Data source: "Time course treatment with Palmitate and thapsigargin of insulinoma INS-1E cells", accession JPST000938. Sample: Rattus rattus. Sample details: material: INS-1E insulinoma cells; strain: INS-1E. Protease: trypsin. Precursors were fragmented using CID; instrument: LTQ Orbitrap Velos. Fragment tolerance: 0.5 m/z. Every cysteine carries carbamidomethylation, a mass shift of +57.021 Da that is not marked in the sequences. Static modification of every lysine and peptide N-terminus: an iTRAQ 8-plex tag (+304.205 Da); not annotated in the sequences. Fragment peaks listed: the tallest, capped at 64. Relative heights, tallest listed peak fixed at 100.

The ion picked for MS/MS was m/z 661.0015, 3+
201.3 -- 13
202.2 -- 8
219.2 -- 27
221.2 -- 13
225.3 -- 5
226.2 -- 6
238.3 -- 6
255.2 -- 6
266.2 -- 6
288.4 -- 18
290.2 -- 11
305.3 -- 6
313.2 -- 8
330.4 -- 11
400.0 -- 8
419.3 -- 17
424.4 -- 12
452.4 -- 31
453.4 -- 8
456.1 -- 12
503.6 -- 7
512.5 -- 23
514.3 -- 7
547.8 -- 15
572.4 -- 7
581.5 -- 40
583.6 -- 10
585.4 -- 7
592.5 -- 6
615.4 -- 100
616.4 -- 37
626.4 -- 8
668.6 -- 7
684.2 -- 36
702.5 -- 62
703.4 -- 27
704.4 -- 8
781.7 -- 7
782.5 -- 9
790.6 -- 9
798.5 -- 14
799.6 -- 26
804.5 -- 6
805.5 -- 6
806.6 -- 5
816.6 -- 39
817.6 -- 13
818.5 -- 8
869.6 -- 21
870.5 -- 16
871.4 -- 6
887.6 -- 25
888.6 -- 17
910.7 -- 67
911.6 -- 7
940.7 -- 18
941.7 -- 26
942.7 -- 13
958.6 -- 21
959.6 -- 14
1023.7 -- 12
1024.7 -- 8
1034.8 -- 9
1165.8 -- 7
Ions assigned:
y5: 615.4
b5: 910.7
y6: 702.5
b2: 581.5
y7: 816.6
y5 iso1: 616.4
b10++: 684.2
b1: 452.4
y6 iso1: 703.4
y8: 887.6
b6++: 512.5
y9: 958.6
y3: 419.3
y8 iso1: 888.6
b7++: 547.8
y9 iso1: 959.6
y7-H2O: 798.5
y7 iso1: 817.6
b5++: 456.1
b6: 1023.7
a1: 424.4
y2: 290.2
b8++: 583.6
b4: 782.5
b6 iso1: 1024.7
y7-H2O++: 400.0
b1 iso1: 453.4
b8: 1165.8
b5 iso1: 911.6
b3: 668.6
Match: FESNQLAANSPVEDR
Assignment confidence: 99%
Precursor error: -1.4 ppm; Matched intensity: 66%; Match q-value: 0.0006; Protein match: [Pyruvate dehydrogenase [acetyl-transferring]]-phosphatase 2, mitochondrial (Pdp2, O88484); Order taken from the database: P11-V12, D14-R15